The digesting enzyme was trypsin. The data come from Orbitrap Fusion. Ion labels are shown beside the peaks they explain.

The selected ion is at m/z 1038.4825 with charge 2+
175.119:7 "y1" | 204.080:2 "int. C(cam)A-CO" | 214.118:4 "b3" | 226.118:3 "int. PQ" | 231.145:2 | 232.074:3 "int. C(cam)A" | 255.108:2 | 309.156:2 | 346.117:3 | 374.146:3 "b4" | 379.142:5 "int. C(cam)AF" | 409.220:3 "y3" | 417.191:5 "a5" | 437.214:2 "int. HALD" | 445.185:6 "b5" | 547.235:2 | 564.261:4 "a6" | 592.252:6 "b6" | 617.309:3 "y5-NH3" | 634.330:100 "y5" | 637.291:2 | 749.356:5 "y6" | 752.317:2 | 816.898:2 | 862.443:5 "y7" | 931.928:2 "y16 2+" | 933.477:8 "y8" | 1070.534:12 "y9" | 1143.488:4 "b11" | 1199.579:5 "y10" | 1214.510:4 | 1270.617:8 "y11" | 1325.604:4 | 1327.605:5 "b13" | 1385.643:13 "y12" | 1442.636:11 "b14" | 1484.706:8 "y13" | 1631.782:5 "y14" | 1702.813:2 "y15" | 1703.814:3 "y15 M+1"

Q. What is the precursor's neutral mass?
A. With 1.00728 as the proton mass, (m/z − 1.00728) × 2 = 2074.950 Da.

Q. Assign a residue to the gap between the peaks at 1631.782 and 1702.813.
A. The distance between the peaks is 71.031, which fits the residue mass of alanine (A), 71.037.

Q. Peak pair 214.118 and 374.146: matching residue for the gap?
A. A gap of 160.028 fits cysteine (C) with carbamidomethylation, residue mass 160.031.

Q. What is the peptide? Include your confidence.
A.
1. GGVC(cam)AFVDAEHALDPQYAR [0.99]

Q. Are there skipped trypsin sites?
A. None.

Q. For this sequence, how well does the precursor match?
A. Compared with the calculated m/z (1038.4838), the error amounts to -1.3 ppm.